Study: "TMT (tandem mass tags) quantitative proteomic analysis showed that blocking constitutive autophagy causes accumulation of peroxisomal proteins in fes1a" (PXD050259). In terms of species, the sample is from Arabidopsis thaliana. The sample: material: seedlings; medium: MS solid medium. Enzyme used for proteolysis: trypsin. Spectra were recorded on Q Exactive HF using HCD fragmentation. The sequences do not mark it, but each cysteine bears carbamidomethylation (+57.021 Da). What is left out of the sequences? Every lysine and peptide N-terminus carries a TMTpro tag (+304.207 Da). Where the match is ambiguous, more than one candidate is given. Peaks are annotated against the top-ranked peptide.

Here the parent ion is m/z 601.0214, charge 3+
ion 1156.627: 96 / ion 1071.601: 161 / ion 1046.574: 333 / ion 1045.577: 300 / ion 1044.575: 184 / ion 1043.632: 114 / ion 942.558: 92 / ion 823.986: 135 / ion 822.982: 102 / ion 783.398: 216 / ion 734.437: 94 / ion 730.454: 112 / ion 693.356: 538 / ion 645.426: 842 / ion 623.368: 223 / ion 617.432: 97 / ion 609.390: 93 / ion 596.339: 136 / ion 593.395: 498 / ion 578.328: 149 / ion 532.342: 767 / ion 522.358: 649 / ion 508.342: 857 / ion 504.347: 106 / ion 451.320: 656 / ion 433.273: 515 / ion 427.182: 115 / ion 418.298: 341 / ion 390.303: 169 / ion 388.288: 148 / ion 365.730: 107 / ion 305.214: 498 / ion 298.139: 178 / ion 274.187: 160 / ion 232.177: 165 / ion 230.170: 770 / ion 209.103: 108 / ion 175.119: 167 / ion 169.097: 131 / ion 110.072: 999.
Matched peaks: 110.072 [immonium H], 169.097 [internal PA], 209.103 [internal HA], 298.139 [internal PAE], 305.214 [tag ion], 365.730 [y4^2], 427.182 [internal PAEE], 433.273 [b1], 451.320 [y1], 504.347 [a2], 522.358 [y2], 532.342 [b2], 593.395 [y3], 617.432 [a3], 645.426 [b3], 730.454 [y4], 942.558 [b6], 1071.601 [b7], 1156.627 [y8]
Proposed peptide: QVIPAEEHAAK [secure]
Modifications: only the fixed ones | Molecular formula: C68[13C]14H135N17[15N]4O23 | Precursor error: +1.8 ppm | Matched intensity: 55% | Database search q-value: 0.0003 | Protein match: Carboxyvinyl-carboxyphosphonate phosphorylmutase, chloroplastic (At1g77060, O49290) | Position in protein: 165-175 | Organism: Arabidopsis thaliana | Stretches of unproven order: P4-E6